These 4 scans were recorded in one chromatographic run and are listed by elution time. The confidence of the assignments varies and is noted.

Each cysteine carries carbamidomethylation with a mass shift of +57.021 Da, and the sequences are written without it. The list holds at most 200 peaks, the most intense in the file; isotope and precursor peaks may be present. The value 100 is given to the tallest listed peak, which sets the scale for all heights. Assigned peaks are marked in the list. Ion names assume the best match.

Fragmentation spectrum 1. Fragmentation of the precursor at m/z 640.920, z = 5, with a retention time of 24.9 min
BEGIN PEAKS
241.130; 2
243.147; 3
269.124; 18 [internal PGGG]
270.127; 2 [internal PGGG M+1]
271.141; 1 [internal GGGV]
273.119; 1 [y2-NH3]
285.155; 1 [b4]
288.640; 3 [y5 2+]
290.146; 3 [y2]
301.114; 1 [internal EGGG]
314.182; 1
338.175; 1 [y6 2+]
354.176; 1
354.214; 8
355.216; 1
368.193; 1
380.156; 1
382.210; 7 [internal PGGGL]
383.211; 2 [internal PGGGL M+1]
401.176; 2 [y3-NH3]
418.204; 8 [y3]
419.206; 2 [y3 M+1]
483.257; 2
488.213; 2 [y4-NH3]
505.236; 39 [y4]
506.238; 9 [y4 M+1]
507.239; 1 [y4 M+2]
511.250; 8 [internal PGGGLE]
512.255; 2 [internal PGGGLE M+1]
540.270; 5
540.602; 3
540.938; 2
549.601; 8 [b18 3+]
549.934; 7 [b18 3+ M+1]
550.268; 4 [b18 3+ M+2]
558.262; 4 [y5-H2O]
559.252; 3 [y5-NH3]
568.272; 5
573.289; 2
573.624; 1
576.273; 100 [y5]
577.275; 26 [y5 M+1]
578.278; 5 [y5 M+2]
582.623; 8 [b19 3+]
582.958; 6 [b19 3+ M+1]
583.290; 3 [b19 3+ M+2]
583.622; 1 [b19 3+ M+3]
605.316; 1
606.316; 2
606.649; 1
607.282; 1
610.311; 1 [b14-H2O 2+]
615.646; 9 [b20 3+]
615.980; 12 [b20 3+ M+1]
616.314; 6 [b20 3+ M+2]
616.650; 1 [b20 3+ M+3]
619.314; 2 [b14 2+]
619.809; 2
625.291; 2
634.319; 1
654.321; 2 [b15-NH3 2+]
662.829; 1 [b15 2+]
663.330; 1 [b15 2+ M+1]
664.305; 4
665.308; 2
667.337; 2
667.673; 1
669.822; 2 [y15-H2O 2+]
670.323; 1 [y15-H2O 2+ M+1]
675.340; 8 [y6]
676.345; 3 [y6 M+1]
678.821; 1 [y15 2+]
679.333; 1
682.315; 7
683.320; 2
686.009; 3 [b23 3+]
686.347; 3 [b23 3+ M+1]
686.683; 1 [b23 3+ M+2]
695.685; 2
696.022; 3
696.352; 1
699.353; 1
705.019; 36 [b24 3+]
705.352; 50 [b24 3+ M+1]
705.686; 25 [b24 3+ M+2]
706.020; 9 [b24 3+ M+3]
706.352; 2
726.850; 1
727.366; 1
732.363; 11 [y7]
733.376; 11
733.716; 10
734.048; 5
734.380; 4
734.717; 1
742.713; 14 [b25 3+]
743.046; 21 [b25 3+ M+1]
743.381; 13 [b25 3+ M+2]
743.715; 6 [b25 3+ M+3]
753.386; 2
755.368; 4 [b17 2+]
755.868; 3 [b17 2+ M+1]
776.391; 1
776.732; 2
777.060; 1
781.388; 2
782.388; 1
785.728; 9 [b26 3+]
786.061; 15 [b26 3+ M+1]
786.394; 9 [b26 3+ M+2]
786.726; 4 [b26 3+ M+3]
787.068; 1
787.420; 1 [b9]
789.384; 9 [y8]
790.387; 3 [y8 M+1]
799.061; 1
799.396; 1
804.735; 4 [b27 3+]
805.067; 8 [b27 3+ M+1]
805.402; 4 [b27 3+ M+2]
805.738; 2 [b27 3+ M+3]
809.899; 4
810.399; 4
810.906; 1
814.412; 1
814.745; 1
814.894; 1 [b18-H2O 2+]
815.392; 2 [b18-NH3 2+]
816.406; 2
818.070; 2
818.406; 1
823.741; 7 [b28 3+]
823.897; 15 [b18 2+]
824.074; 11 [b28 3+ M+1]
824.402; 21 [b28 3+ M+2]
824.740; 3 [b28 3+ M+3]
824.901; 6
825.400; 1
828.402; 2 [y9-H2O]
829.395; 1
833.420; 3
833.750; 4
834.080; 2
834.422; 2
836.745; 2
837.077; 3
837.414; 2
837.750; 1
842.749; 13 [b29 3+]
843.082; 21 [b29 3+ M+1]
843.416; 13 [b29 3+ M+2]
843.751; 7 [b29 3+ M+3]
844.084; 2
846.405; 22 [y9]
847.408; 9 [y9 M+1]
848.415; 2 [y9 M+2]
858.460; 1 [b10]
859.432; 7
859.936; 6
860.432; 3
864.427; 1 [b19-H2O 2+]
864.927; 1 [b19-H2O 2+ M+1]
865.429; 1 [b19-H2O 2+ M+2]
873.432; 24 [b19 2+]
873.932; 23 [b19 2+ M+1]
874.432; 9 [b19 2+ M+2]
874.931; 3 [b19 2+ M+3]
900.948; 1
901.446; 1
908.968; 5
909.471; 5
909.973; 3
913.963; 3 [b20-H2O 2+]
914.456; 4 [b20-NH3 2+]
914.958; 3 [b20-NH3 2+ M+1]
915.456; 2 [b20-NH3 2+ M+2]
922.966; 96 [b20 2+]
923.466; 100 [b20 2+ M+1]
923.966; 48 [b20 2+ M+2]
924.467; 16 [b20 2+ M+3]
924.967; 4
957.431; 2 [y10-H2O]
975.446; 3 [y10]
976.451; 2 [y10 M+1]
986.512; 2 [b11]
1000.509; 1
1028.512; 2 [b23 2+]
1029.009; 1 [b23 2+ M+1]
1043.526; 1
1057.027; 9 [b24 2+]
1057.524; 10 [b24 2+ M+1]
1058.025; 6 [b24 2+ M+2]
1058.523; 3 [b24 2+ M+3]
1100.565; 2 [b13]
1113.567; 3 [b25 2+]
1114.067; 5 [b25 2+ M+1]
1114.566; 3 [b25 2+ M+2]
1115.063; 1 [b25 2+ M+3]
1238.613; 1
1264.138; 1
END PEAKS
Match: GGVAGR[Dimethyl]GGFAQGGHSQGHVVPGGGLEGGGVASQDR 80%

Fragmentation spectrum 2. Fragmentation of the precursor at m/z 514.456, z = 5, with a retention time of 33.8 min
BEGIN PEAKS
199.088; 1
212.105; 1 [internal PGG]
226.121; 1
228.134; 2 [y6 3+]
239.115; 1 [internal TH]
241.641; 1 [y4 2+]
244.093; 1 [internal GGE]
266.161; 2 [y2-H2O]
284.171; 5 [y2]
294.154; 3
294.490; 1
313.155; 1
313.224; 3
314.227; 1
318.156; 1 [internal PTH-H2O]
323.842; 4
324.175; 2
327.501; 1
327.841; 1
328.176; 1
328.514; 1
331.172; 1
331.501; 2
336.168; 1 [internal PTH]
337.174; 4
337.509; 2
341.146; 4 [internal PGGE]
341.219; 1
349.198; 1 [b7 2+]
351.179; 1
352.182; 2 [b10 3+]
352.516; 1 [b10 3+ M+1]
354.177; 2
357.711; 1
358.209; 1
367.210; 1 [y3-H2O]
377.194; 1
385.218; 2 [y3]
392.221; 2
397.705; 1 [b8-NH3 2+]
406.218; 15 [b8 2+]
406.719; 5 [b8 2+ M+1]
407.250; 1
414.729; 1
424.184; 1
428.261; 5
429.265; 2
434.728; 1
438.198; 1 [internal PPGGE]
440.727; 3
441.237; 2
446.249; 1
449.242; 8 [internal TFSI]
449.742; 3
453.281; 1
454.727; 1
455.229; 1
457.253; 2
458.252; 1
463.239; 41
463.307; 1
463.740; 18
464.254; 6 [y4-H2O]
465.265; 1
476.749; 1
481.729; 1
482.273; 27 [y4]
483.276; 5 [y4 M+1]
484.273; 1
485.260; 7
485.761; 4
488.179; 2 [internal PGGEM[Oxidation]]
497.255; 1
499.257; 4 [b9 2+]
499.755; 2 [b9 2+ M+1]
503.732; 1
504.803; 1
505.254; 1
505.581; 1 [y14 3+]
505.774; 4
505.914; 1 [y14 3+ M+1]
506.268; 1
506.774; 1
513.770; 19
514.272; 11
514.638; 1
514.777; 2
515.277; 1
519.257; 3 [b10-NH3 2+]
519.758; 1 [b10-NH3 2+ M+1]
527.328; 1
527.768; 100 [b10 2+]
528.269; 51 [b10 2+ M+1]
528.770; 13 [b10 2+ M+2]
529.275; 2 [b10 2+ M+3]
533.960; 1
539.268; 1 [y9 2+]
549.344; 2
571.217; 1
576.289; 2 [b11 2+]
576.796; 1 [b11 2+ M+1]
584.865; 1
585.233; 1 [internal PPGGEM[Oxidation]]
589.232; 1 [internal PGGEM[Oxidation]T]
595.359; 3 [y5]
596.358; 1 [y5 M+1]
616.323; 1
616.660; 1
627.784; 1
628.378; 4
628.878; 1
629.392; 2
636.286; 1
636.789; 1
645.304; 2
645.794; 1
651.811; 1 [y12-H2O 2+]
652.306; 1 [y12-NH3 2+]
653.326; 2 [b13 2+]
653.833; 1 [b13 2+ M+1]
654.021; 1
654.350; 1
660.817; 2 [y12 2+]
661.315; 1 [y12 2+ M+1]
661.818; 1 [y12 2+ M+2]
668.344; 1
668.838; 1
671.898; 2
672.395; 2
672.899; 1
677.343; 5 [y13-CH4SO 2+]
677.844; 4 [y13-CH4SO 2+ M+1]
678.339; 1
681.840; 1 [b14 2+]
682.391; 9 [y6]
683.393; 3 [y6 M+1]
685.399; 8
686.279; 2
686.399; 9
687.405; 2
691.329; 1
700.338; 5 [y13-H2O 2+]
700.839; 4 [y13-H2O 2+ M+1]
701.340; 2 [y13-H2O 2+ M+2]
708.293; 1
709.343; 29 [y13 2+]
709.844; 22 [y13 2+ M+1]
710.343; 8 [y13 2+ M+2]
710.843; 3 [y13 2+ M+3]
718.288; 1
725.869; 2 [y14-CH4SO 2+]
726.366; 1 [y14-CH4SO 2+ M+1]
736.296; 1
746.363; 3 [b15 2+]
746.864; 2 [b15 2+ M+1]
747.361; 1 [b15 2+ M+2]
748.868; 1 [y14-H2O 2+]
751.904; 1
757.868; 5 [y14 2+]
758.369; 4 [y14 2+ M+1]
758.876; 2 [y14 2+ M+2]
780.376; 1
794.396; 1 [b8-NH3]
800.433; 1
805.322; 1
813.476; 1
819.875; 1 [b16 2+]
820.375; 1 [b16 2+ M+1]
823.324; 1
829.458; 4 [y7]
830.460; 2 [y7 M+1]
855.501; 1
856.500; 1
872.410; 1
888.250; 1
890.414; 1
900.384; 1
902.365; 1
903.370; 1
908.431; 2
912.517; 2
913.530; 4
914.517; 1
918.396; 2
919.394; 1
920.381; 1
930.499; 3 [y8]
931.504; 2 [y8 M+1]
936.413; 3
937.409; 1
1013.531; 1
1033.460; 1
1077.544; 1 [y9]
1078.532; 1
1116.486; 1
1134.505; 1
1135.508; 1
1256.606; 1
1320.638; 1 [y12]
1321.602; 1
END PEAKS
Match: GR[Dimethyl]GRGQGNWGPPGGEM[Oxidation]TFSIPTHK 40% or GRGR[Dimethyl]GQGNWGPPGGEM[Oxidation]TFSIPTHK 40%

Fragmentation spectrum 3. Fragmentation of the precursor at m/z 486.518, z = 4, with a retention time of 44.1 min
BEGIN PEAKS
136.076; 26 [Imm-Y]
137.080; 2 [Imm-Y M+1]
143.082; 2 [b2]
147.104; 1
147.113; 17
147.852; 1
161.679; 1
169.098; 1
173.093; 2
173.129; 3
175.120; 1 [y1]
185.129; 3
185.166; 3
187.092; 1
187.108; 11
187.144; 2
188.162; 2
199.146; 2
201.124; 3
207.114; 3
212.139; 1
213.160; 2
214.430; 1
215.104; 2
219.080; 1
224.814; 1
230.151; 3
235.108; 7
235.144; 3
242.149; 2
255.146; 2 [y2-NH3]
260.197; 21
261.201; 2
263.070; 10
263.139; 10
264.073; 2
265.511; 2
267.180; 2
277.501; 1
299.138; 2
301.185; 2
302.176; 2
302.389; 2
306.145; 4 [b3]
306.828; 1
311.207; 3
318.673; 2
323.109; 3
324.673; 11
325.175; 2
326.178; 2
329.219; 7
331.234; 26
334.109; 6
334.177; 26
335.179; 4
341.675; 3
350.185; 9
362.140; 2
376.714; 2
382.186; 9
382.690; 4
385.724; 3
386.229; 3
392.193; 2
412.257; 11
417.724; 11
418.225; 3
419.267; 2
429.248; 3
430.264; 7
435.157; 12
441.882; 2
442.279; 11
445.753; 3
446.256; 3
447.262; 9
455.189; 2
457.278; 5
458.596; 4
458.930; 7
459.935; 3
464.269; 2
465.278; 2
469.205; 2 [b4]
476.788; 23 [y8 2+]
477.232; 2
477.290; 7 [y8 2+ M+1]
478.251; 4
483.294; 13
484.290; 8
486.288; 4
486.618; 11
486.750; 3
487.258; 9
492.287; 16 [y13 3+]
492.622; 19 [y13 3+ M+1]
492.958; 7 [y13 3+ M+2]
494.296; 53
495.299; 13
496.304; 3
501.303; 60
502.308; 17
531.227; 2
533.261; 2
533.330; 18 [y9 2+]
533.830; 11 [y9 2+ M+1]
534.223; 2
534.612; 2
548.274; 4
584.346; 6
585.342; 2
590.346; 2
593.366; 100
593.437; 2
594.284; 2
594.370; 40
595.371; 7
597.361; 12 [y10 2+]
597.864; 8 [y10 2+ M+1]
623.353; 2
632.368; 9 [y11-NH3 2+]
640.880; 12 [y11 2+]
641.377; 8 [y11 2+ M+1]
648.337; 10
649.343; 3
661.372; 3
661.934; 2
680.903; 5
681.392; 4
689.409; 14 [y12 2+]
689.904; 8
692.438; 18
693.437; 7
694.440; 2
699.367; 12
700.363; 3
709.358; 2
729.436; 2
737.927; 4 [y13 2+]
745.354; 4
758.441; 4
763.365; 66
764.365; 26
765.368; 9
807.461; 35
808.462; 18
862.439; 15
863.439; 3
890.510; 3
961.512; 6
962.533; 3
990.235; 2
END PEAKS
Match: AAYYPPSQIAQLR[Dimethyl]PSPR 50% or AAYYPPSQIAQLRPSPR[Dimethyl] 30%

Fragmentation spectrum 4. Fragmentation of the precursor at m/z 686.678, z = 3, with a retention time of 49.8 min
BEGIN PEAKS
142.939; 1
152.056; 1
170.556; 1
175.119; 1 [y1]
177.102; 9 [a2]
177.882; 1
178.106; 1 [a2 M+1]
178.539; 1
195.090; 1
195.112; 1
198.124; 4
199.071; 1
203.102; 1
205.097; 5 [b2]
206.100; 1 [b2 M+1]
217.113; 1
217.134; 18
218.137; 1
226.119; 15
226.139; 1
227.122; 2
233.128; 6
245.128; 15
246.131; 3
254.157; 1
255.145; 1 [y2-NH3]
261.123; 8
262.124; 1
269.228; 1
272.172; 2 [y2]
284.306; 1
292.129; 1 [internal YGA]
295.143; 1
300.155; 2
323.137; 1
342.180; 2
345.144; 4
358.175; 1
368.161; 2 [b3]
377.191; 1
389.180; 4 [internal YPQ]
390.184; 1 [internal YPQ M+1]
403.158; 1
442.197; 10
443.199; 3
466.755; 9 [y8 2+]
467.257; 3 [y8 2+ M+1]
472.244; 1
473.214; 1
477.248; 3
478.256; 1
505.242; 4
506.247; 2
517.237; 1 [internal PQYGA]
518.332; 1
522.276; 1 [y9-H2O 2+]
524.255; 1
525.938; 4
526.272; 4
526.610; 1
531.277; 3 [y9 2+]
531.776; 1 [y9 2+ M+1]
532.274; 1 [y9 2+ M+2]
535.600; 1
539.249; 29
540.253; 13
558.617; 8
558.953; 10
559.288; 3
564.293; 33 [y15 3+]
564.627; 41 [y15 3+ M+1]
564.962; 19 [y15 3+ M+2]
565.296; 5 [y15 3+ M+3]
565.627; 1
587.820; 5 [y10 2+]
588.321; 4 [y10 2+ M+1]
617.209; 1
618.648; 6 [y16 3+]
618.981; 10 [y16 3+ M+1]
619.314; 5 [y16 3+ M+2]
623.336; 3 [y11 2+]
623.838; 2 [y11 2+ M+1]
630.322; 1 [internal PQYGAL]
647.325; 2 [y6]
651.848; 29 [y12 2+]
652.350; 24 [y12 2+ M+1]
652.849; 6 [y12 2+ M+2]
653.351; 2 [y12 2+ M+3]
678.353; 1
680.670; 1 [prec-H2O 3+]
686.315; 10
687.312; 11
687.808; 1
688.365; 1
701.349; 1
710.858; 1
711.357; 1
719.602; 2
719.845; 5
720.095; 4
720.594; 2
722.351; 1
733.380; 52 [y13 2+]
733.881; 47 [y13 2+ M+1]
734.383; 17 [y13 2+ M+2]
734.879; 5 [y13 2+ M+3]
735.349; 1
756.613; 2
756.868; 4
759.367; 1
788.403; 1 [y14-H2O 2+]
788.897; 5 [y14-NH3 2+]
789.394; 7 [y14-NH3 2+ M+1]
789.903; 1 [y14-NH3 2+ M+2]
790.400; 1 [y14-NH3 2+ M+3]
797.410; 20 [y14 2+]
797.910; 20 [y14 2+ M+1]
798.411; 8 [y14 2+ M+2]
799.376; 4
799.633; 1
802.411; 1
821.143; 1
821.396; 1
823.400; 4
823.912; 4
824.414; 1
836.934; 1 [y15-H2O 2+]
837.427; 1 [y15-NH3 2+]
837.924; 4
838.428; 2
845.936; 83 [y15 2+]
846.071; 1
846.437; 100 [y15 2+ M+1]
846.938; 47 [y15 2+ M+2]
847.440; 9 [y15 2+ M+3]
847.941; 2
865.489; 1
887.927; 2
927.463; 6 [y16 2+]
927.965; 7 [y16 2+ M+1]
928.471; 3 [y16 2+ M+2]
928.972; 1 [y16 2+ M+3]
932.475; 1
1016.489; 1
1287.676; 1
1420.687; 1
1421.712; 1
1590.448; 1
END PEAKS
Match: GFYPQYGALETR[Dimethyl]GGFNPR 85%

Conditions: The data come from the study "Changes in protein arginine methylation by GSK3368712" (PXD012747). This one is from Homo sapiens. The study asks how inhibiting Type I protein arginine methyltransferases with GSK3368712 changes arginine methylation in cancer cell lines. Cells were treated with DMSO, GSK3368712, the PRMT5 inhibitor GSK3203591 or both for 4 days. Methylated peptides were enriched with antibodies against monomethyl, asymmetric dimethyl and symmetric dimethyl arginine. Proteolysis was carried out with trypsin. Acquired with HCD fragmentation.